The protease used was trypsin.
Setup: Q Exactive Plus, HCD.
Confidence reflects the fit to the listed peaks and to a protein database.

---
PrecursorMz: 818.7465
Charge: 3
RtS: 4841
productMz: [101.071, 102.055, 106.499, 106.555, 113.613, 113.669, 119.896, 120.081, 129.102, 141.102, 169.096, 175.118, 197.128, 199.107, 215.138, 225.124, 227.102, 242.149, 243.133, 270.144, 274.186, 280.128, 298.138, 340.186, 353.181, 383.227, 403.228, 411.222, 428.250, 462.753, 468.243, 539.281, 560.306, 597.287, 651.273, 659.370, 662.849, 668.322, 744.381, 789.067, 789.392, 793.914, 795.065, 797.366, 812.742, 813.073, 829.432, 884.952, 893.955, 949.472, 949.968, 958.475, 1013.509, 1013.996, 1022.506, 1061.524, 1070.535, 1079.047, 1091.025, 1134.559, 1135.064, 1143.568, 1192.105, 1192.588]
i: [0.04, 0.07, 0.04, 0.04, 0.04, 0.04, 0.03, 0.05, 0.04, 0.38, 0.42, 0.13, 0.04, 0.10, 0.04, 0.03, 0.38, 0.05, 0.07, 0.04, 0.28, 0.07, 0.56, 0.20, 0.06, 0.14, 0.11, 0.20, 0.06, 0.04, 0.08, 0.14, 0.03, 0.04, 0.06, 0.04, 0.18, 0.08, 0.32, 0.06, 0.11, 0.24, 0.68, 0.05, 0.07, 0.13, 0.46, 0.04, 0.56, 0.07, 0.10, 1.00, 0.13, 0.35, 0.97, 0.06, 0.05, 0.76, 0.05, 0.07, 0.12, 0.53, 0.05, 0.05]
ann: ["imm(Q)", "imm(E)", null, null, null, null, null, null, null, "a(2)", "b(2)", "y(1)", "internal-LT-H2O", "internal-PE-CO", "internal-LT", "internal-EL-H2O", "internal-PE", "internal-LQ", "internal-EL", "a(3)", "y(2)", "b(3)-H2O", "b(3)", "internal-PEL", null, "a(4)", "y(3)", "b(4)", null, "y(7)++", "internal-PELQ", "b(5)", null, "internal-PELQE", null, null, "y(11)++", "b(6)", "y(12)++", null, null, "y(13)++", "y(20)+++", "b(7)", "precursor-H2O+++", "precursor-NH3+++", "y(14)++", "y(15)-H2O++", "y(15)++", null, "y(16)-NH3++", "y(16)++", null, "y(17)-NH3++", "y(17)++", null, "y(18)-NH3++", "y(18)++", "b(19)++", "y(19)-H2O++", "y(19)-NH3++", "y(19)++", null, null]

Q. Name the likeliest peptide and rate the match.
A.
* APELQEEAVYGLTELHRDEVR, 99%